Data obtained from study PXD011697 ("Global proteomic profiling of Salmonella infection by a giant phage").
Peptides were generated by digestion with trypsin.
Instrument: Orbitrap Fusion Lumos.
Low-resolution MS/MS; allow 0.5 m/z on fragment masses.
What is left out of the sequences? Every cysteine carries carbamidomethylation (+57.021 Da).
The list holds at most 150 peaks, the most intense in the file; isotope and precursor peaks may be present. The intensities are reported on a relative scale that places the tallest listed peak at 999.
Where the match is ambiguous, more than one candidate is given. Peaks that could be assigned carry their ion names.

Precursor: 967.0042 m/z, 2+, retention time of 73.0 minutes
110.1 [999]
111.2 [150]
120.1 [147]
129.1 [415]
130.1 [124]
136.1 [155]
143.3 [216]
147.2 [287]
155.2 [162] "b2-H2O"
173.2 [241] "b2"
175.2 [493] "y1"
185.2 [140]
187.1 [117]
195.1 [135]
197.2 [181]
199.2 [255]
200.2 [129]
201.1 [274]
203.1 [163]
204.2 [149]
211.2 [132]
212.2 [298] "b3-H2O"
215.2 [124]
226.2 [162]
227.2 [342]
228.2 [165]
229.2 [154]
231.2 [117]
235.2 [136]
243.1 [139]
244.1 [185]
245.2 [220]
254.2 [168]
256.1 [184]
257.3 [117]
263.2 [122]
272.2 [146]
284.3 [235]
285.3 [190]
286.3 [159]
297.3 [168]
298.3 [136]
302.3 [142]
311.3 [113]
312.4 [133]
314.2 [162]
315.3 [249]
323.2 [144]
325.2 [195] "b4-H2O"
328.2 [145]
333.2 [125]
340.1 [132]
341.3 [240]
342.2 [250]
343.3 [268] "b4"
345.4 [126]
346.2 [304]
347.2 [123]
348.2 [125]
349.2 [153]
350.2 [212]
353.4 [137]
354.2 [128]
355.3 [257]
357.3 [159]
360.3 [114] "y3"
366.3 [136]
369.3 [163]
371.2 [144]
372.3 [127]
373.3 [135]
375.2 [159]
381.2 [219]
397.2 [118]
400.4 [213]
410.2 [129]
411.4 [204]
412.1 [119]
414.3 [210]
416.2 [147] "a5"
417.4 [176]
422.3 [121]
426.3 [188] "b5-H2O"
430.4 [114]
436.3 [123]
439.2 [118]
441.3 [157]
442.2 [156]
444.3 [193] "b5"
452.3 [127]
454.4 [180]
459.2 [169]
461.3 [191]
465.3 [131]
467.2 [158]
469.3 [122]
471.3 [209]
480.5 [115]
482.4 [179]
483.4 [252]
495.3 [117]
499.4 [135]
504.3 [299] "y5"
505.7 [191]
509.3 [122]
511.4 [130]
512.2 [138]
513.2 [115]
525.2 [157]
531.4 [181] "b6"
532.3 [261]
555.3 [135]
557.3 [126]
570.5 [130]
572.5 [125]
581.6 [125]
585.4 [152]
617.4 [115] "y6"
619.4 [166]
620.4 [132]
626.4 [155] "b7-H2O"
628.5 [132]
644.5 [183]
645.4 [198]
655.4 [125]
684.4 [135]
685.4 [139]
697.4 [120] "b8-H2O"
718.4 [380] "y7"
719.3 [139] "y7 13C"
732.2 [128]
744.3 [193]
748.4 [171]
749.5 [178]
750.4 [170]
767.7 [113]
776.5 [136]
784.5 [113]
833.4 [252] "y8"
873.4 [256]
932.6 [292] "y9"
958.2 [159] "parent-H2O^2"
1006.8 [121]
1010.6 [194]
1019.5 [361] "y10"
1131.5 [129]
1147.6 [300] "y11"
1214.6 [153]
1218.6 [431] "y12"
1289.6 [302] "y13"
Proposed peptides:
  ATGITSLAAQSVDTLSGGQR: 0.99
Modified residues: none | Theoretical neutral mass: 1931.9912 Da | Precursor error: +1.4 ppm | Explained intensity: 21% | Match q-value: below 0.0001 | Observed mass: 1931.994 Da | Order taken from the database: A1-T2, G3-I4, S16-G17, G18-Q19